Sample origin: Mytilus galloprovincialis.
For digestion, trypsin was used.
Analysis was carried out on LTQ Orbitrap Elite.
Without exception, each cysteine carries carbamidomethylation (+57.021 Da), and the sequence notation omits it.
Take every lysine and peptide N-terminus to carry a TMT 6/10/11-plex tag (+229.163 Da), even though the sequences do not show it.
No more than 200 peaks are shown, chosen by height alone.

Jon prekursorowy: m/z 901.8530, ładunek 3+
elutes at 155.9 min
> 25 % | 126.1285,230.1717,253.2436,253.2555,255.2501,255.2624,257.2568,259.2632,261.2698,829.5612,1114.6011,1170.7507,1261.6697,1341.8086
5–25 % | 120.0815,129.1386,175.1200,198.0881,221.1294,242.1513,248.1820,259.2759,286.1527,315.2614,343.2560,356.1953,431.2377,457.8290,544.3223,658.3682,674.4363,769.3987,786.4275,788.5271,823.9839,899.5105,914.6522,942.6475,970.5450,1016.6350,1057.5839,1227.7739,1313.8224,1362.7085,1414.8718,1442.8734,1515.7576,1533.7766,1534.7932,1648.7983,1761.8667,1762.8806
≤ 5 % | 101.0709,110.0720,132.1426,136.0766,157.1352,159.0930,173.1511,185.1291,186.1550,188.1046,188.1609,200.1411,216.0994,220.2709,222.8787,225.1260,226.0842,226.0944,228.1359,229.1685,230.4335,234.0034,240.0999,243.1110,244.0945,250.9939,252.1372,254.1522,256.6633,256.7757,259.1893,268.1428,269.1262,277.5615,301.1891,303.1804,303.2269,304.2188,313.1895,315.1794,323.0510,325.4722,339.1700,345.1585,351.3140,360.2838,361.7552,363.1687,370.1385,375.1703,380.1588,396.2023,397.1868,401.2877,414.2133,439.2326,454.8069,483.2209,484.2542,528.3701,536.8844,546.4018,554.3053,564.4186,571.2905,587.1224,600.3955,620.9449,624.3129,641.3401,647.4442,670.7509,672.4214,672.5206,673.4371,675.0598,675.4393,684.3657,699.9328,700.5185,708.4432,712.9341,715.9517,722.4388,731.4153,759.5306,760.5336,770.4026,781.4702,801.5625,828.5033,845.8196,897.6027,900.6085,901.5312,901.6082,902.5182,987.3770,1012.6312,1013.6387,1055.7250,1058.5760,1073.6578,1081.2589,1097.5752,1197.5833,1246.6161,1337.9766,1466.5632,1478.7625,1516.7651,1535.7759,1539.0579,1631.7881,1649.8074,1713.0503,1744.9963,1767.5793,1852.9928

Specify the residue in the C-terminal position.
R, that is, arginine.

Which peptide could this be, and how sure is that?
LKEIIDGNTFGSALQNLQQR (high, 99%)

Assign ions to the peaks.
175.1200 → y1 +R
303.1804 → y2 +Q
431.2377 → y3 +Q
544.3223 → y4 +L
658.3682 → y5 +N
786.4275 → y6 +Q
899.5105 → y7 +L
970.5450 → y8 +A
1057.5839 → y9 +S
1114.6011 → y10 +G
1261.6697 → y11 +F
1362.7085 → y12 +T
1533.7766 → y14 +GN
1648.7983 → y15 +D
1761.8667 → y16 +I
343.2560 → b1 +L
700.5185 → b2 +K
829.5612 → b3 +E
942.6475 → b4 +I
1055.7250 → b5 +I
528.3701 → b5^2
1170.7507 → b6 +D
1227.7739 → b7 +G
1341.8086 → b8 +N
1442.8734 → b9 +T
823.9839 → b11^2 +FG
286.1527 → y2-NH3
414.2133 → y3-NH3
641.3401 → y5-NH3
769.3987 → y6-NH3
1097.5752 → y10-NH3
1515.7576 → y14-H2O
1631.7881 → y15-NH3
712.9341 → b9-H2O^2
315.2614 → a1
672.5206 → a2
801.5625 → a3
914.6522 → a4
1313.8224 → a8
1414.8718 → a9
157.1352 → int. AL-CO
185.1291 → int. AL
188.1046 → int. NT-CO
198.0881 → int. NT-H2O
200.1411 → int. NL-CO
216.0994 → int. NT
228.1359 → int. NL
242.1513 → int. LQ
243.1110 → int. QN
313.1895 → int. ALQ
345.1585 → int. NTF-H2O
356.1953 → int. LQN
363.1687 → int. NTF
484.2542 → int. QNLQ
600.3955 → int. KEI
101.0709 → immonium Q
120.0815 → immonium F
230.1717 → whole tag
126.1285 → tag reporter
129.1386 → tag reporter
770.4026 → y6-NH3 13C
1516.7651 → y14-H2O 13C
1534.7932 → y14 13C
1649.8074 → y15 13C
1762.8806 → y16 13C

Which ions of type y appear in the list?
y1, y2, y3, y4, y5, y6, y7, y8, y9, y10, y11, y12, y14, y15 and y16.